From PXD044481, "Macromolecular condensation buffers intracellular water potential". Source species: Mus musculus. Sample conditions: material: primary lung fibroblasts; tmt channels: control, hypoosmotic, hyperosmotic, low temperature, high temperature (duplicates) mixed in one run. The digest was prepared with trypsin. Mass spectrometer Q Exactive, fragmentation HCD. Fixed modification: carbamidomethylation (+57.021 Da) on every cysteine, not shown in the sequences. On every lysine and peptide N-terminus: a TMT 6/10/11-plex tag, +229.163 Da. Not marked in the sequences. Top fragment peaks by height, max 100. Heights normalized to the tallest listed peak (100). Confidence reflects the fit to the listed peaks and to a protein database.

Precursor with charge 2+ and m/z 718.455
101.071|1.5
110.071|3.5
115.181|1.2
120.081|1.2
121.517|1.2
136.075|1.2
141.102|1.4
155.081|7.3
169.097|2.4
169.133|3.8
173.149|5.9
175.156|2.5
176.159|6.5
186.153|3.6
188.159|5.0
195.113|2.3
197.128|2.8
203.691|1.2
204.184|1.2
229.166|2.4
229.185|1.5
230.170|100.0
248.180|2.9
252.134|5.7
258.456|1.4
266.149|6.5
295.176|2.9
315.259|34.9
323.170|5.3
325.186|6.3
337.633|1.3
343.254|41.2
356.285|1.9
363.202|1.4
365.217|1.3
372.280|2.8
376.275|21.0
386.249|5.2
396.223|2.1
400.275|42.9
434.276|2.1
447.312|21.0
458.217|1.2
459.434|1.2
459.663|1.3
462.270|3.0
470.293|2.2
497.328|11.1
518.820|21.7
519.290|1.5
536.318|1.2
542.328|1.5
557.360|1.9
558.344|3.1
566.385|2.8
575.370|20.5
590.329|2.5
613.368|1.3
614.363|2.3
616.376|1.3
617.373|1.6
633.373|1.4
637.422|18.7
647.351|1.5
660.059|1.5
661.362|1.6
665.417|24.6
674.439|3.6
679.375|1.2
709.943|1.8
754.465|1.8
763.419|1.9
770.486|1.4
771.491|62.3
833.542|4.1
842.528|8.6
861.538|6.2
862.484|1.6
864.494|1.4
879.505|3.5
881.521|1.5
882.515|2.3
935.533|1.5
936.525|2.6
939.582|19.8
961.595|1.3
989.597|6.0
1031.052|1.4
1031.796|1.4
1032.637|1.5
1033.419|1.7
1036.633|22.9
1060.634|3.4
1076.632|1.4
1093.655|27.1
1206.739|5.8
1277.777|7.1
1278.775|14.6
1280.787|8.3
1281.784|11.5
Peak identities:
- 376.28: y1
- 447.31: y2
- 575.37: y3
- 674.44: y4
- 771.49: y5
- 386.25: y5^2+
- 842.53: y6
- 939.58: y7
- 470.29: y7^2+
- 1036.63: y8
- 518.82: y8^2+
- 1093.66: y9
- 343.25: b1
- 400.28: b2
- 497.33: b3
- 665.42: b5
- 861.54: b7
- 989.60: b8
- 1060.63: b9
- 557.36: y3-18
- 558.34: y3-17
- 754.47: y5-17
- 1076.63: y9-17
- 315.26: a1
- 372.28: a2
- 637.42: a5
- 833.54: a7
- 1032.64: a9
- 709.94: precursor-17^2+
- 141.10: internal PA-28
- 155.08: internal GP
- 169.10: internal PA
- 169.13: internal PV-28
- 195.11: internal PP
- 197.13: internal PV
- 252.13: internal GPP
- 266.15: internal PPA
- 323.17: internal GPPA
- 325.19: internal PVQ
- 363.20: internal PPAP
- 365.22: internal PAPV
- 396.22: internal APVQ
- 462.27: internal PPAPV
- 590.33: internal PPAPVQ
- 101.07: imm Q
- 230.17: cleaved tag
Peptide candidates: {"LGPPAPVQAK": 0.99}
Chemical formula: C61[13C]8H116N14[15N]2O16 | Calculated monoisotopic mass: 1434.8964 Da | Explained intensity: 80% | Backbone bonds with an ion: 9 of 9 | Neutral mass: 1434.895 Da